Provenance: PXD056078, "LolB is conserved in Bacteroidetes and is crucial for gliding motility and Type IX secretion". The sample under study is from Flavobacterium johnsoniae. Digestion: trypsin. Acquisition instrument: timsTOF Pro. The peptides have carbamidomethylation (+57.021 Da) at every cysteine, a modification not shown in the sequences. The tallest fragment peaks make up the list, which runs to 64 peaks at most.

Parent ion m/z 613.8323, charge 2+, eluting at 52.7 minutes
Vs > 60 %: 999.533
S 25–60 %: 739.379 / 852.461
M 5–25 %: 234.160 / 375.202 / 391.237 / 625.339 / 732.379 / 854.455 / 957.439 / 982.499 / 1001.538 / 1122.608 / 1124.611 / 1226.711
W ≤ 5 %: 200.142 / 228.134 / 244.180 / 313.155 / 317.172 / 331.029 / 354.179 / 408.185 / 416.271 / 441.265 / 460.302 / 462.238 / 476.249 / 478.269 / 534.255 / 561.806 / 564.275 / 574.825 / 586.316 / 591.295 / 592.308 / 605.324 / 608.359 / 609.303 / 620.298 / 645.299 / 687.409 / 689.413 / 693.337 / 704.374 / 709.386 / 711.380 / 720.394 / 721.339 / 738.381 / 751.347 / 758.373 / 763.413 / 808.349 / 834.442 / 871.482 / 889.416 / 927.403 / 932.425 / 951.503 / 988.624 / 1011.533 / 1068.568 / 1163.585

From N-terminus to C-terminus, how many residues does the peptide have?
Length: 10 residues.

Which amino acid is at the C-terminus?
K = lysine.

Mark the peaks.
a2 at 200.142; b2 at 228.134; b3 at 375.202; y3 at 391.237; int. LNFS at 462.238; y4 at 478.269; p-NH3²⁺ at 605.324; y5 at 625.339; b6-NH3 at 732.379; y6 at 739.379; y7-H2O at 834.442; y7 at 852.461; y8-NH3 at 982.499; y8 at 999.533

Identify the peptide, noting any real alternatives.
NIFLNFSFPK, probability 0.99

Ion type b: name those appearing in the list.
b2 and b3.

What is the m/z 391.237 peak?
The peak at m/z 391.237 belongs to y3, i.e. the last 3 residues (FPK), charge 1+.

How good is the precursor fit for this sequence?
Referenced to the computed m/z of 613.8320, the error is +0.4 ppm.

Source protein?
DUF983 domain-containing protein (SAMN05444388_101178, A0A1M6RKD0), residues 26 to 35.